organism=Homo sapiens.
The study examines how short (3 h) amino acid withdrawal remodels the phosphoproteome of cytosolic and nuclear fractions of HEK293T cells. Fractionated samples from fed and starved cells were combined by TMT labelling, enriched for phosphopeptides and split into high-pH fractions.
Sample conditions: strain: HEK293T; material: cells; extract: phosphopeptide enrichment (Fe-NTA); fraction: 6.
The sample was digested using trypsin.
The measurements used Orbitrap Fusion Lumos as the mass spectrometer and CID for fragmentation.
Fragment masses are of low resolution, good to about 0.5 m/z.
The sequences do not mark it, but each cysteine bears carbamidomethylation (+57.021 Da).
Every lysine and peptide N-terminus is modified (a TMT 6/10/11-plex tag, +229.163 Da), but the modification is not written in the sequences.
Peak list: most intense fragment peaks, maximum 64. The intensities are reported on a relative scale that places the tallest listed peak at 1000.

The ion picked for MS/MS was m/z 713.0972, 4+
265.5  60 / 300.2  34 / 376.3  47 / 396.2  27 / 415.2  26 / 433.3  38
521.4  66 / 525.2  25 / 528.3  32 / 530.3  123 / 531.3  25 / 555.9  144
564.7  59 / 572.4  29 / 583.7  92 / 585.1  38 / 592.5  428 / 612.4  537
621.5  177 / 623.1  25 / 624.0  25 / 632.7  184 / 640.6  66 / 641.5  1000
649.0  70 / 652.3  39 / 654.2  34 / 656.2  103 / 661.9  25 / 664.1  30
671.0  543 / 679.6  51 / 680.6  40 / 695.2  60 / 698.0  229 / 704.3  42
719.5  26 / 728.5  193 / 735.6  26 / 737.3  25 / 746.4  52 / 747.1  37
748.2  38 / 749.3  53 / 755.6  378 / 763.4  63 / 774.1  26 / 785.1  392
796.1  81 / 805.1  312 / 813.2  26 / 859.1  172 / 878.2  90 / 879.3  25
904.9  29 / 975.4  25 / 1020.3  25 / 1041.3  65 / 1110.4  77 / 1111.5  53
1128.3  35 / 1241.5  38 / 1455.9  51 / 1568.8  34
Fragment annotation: 376.3 is y1, 433.3 is y2, 530.3 is y3, 265.5 is y3++, 641.5 is y10++, 698.0 is y11++, 755.6 is y12++, 805.1 is y13++, 904.9 is y15++, 763.4 is b5, 878.2 is b6, 1041.3 is b7, 1128.3 is b8, 1241.5 is b9, 621.5 is b9++, 671.0 is b10++, 728.5 is b11++, 1568.8 is b12, 785.1 is b12++, 415.2 is y2-H2O, 300.2 is y4-H3PO4++, 649.0 is y11-H3PO4++, 796.1 is y13-H2O++, 1110.4 is b8-H2O, 975.4 is b16-H2O++, 525.2 is a3, 592.5 is y10-H3PO4++ or y9++, 531.3 is y3 iso1, 879.3 is b6 iso1
ID: VGS[+79.9663]PLDYSLVDLPSTNGQS[+79.9663]PGK
Conf.: 0.85
Not ruled out: VGS[+79.9663]PLDYSLVDLPS[+79.9663]TNGQSPGK (confidence 0.05)
The site of the modification is ambiguous.
Modified residues: phosphorylation on S3 and phosphorylation on S19; Formula: C113[13C]8H197N27[15N]2O45P2; Calculated monoisotopic mass: 2848.3703 Da; Mass error: -3.7 ppm; Intensity explained: 66%; Bonds covered: 11 of 21; Species: Homo sapiens; Stretches of unproven order: V1-L5, P13-S19